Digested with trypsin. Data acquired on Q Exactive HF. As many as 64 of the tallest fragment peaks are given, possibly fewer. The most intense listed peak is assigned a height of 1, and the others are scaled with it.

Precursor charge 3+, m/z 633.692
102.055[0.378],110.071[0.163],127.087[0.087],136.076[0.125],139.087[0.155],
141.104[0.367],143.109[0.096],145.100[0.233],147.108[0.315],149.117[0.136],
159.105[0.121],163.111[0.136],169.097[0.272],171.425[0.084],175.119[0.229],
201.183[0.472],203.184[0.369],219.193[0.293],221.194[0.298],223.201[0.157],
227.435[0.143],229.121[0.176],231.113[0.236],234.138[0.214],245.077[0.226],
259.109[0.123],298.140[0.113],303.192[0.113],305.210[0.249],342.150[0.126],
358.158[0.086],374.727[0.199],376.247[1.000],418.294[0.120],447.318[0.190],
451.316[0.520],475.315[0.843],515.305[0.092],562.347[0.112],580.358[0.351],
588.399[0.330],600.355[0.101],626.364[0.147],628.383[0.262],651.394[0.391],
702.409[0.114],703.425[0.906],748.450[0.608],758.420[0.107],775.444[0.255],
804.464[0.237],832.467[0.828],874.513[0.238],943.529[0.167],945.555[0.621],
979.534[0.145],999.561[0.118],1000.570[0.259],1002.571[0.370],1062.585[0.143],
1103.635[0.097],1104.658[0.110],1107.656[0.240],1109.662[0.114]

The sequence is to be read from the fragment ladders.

The 3+ precursor ion, m/z 633.692, has neutral mass 1898.054 Da.

y ladder (C-terminus first), start = water + proton (19.018):
y1 451.316: +432.298 = K(+304.21)
y2 580.358: +129.042 = E
y3 651.394: +71.036 = A
y4 748.450: +97.056 = P
Subtracting the last y ion from MH+: 1150.61 = a gap that this step does not resolve

b series, N-terminal residue first, counted from a proton (1.007):
b1 376.247: +375.240 = A with the terminal +304.21
b2 475.315: +99.068 = V
b3 588.399: +113.084 = L/I
b4 703.425: +115.026 = D
b5 832.467: +129.042 = E
b6 979.534: +147.067 = F

b 979.534 plus y 748.450 differs from the neutral mass plus two protons by 172.08 = a mass that would fit A + T

These singly charged ions give only part of the sequence: (+304.21)-AVLDEF<172.08>PAEK(+304.21). L is written for L/I.

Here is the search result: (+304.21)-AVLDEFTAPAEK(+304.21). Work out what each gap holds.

172.08 Da is TA, whose residues add up to 172.085.
Whole peptide: calculated 1898.061 Da, measured 1898.054.

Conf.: secure, 99%
Fragment matches: 451.32 = y1, 580.36 = y2, 651.39 = y3, 748.45 = y4, 374.73 = y4++, 376.25 = b1, 475.32 = b2, 588.40 = b3, 703.43 = b4, 832.47 = b5, 979.53 = b6, 562.35 = y2-H2O, 447.32 = a2, 298.14 = internal-PAE, 358.16 = internal-LDE, 102.06 = immonium E, 305.21 = cleaved tag